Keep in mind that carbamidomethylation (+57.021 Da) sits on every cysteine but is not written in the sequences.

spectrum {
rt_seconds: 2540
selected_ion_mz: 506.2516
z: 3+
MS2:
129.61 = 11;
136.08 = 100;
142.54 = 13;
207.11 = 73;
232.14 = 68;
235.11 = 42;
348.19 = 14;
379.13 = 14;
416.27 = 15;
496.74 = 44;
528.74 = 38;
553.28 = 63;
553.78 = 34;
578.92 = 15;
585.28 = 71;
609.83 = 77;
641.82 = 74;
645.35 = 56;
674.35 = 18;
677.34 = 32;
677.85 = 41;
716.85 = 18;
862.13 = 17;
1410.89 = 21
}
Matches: {"YAILM(ox)QMRFDGR": "50%", "YAILMQM(ox)RFDGR": "35%"}
Positional isomers that this scan does not fully resolve.
Measured neutral mass: 1515.733 Da
Assignments for the leading candidate: 232.14 is y2, 528.74 is y8 2+, 585.28 is y9 2+, 641.82 is y10 2+, 677.34 is y11 2+, 235.11 is b2, 348.19 is b3, 496.74 is y8-CH4SO 2+, 553.28 is y9-CH4SO 2+, 609.83 is y10-CH4SO 2+, 645.35 is y11-CH4SO 2+, 207.11 is a2, 136.08 is immonium Y, 677.85 is y11 2+ isotope

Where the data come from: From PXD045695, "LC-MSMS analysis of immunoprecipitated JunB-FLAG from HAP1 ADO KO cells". The sample comes from Homo sapiens. Sample conditions: strain: HAP1; material: cells; genotype: ADO knockout, transfected with JUNB-FLAG plasmid; health: chronic myelogenous leukemia derived cell line; treatment: non-targeting control siRNA; dose: 25 nM siRNA; medium: IMDM; extract: JUNB-FLAG immunoprecipitation (Flag-Trap), Arg-C digest. Instrument used: Orbitrap Eclipse. Fragmentation used: HCD.